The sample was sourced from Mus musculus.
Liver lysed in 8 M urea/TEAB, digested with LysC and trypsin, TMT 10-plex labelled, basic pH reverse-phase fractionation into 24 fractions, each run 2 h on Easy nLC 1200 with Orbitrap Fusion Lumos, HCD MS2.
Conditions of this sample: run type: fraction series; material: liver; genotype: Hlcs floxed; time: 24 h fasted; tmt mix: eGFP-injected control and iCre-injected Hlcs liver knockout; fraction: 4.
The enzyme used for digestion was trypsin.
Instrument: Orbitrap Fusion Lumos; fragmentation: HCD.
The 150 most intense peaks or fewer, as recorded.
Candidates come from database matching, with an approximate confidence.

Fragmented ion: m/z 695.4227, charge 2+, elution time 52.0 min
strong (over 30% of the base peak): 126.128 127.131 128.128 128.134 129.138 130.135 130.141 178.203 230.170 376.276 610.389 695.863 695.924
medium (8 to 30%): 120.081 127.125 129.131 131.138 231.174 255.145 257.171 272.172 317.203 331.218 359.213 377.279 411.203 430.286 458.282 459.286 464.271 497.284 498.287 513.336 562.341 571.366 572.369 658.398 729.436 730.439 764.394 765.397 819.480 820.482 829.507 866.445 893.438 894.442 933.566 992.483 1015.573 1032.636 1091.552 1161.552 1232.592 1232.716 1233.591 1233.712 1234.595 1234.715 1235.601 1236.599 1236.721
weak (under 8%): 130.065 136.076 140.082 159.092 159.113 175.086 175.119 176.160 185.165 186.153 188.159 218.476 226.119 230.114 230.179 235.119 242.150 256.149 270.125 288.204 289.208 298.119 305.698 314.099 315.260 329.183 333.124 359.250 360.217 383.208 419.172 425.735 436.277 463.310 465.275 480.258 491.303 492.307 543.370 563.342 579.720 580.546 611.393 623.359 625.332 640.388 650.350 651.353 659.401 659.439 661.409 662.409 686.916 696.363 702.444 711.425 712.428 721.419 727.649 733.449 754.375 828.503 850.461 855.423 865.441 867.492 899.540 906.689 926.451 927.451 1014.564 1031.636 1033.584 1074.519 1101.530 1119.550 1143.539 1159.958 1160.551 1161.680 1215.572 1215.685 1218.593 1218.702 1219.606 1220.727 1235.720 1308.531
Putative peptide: [TMT6plex]-EVISAVADK[TMT6plex], probability 99%
Mods: a TMT 6/10/11-plex tag on the N-terminus and a TMT 6/10/11-plex tag on K9
Elemental formula: C56[13C]8H110N12[15N]2O19
Theoretical neutral mass: 1388.8281 Da
Precursor mass error: +2.0 ppm
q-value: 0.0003
Protein's organism: Mus musculus
Neutral mass: 1388.831 Da
Order taken from the database: none
Assigned peaks:
| m/z | ion |
|---|---|
| 376.28 | y1 |
| 491.30 | y2 |
| 562.34 | y3 |
| 661.41 | y4 |
| 819.48 | y6 |
| 1031.64 | y8 |
| 359.21 | b1 |
| 458.28 | b2 |
| 571.37 | b3 |
| 658.40 | b4 |
| 729.44 | b5 |
| 828.50 | b6 |
| 899.54 | b7 |
| 1014.56 | b8 |
| 359.25 | y1-NH3 |
| 640.39 | b4-H2O |
| 711.43 | b5-H2O |
| 331.22 | a1 |
| 430.29 | a2 |
| 543.37 | a3 |
| 242.15 | internal-AVA |
| 329.18 | internal-SAVA |
| 230.17 | tag ion |
| 126.13 | reporter ion |
| 127.13 | reporter ion |
| 127.13 | reporter ion |
| 128.13 | reporter ion |
| 128.13 | reporter ion |
| 129.13 | reporter ion |
| 129.14 | reporter ion |
| 130.14 | reporter ion |
| 130.14 | reporter ion |
| 131.14 | reporter ion |
| 231.17 | tag ion M+1 |
| 360.22 | b1 M+1 |
| 377.28 | y1 M+1 |
| 459.29 | b2 M+1 |
| 563.34 | y3 M+1 |
| 659.40 | b4 M+1 |
| 712.43 | b5-H2O M+1 |